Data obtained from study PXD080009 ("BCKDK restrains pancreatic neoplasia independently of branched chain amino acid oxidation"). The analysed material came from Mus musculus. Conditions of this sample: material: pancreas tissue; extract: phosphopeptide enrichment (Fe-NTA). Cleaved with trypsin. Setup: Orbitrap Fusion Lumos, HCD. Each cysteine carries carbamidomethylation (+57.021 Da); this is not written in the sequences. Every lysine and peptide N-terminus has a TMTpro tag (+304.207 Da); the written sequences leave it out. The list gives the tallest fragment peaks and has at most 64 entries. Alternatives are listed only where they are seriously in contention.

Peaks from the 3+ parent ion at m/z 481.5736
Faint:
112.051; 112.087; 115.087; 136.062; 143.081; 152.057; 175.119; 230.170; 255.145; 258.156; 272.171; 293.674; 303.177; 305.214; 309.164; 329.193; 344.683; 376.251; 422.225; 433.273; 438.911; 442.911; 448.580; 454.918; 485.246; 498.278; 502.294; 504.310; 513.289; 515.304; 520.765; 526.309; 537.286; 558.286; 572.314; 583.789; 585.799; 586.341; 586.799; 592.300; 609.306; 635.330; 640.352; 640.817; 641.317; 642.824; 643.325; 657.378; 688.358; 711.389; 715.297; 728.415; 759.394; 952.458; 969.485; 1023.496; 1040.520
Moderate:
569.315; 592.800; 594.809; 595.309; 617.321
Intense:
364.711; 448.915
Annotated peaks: 112.087 is imm. R-NH3 | 115.087 is internal AA-CO | 143.081 is internal AA | 175.119 is y1+ | 255.145 is y2-NH3+ | 258.156 is y4++ | 272.171 is y2+ | 293.674 is y5++ | 305.214 is whole tag | 329.193 is y6++ | 364.711 is y7++ | 376.251 is b1+ | 422.225 is y8++ | 433.273 is b2+ | 448.915 is p-H3PO4+++ | 485.246 is y10-H3PO4++ | 498.278 is y4-NH3+ | 502.294 is b3-H3PO4+ | 515.304 is y4+ | 537.286 is b9-H3PO4++ | 569.315 is y5-NH3+ | 586.341 is y5+ | 617.321 is b4-H3PO4+ | 640.352 is y6-NH3+ | 657.378 is y6+ | 688.358 is b5-H3PO4+ | 711.389 is y7-NH3+ | 715.297 is b4+ | 728.415 is y7+ | 759.394 is b6-H3PO4+ | 969.485 is y10-H3PO4+
Top candidate: AGS[Phospho]DAAASRPR, 0.99
Modifications: phosphorylation on S3; Formula: C49[13C]7H97N18[15N]2O22P; Precursor mass error: -0.7 ppm; Explained intensity: 64%; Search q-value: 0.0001; Source protein: Large ribosomal subunit protein eL6 (Rpl6, P47911); Position in protein: 19-29; Organism: Mus musculus; Observed mass: 1441.699 Da; Stretches of unproven order: S8-R9